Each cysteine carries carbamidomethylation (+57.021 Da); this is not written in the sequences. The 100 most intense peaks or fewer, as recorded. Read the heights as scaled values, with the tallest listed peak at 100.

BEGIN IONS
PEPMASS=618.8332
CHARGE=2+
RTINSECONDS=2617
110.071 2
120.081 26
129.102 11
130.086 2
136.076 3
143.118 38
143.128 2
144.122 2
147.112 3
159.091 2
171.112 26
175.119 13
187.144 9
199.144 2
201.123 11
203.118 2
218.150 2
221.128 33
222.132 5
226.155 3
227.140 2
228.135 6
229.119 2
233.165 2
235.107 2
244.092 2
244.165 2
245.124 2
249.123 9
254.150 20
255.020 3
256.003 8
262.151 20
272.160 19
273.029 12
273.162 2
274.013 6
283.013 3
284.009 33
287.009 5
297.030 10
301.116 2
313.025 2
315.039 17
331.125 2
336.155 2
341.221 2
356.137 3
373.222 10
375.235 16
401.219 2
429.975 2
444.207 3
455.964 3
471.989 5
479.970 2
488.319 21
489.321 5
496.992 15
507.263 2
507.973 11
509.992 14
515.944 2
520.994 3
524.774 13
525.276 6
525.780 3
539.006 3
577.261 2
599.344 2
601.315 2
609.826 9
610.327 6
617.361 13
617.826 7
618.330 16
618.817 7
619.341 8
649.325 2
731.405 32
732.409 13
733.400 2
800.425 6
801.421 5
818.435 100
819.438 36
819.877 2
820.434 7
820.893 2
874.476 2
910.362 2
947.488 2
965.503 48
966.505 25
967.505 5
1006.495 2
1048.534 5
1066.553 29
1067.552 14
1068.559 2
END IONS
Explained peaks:
y7 818.435
y8 965.503
a2 143.118
y7 iso1 819.438
internal TF-CO 221.128
y6 731.405
y9 1066.553
Imm-F 120.081
b2 171.112
y8 iso1 966.505
y4 488.319
y2 262.151
b3-H2O 254.150
b3 272.160
y3 375.235
y9 iso1 1067.552
y1 175.119
y9-H2O++ 524.774
y6 iso1 732.409
internal IS 201.123
internal TF 249.123
precursor-H2O++ 609.826
y7 iso2 820.434
y7-H2O 800.425
y9-H2O++ iso1 525.276
precursor-H2O++ iso1 610.327
y7-H2O iso1 801.421
y9-H2O 1048.534
y8 iso2 967.505
y4 iso1 489.321
internal TF-CO iso1 222.132
y9-H2O++ iso2 525.780
internal SNEL 444.207
internal NE 244.092
b3 iso1 273.162
y5-H2O 599.344
internal SNE 331.125
y9 iso2 1068.559
b4-H2O 401.219
y2-NH3 245.124
a2 iso1 144.122
y8-H2O 947.488
a3 244.165
internal FS 235.107
internal TFS 336.155
First choice: GLTFSNELISR
Probability: 99%
Mods: none
Backbone bonds with an ion: 8 of 10
Residues the ladder does not order: G1-L2, N6-E7

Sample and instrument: The analysed material came from Homo sapiens. Tandem mass spectra were obtained by HCD.